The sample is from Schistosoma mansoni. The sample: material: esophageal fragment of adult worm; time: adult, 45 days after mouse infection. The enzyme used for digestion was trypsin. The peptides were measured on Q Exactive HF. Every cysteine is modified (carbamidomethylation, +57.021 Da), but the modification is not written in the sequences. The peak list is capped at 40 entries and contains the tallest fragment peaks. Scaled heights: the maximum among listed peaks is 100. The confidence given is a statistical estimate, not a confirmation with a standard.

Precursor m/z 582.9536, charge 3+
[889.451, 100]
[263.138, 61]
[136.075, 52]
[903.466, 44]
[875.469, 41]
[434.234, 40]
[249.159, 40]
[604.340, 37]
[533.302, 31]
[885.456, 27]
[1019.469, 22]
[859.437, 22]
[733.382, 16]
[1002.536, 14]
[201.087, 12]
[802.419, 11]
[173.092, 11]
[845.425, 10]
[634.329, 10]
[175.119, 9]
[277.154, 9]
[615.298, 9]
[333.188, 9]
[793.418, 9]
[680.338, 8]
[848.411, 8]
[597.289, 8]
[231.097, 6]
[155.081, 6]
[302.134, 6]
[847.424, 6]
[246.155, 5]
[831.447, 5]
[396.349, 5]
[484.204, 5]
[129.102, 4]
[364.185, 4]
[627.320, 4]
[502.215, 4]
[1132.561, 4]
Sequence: AEATEIIGNDEAVTGTR, 99%
Molecular formula: C71H119N21O30 | Theoretical neutral mass: 1745.8432 Da | Precursor mass error: -2.4 ppm | Intensity explained: 31% | Cleavages seen: 11 of 16
Peak labels:
175.119: y1
333.188: y3
434.234: y4
533.302: y5
604.340: y6
733.382: y7
848.411: y8
1019.469: y10
1132.561: y11
201.087: b2
502.215: b5
615.298: b6
484.204: b5-H2O
597.289: b6-H2O
173.092: a2
302.134: internal-EAT
Another precursor seems to contribute: YLSNRPATPF/2 at m/z 583.30, with y2 263.138, b2 277.154, b3 364.185, b5 634.329, b7 802.419, y8 889.451, b8 903.466, y9 1002.536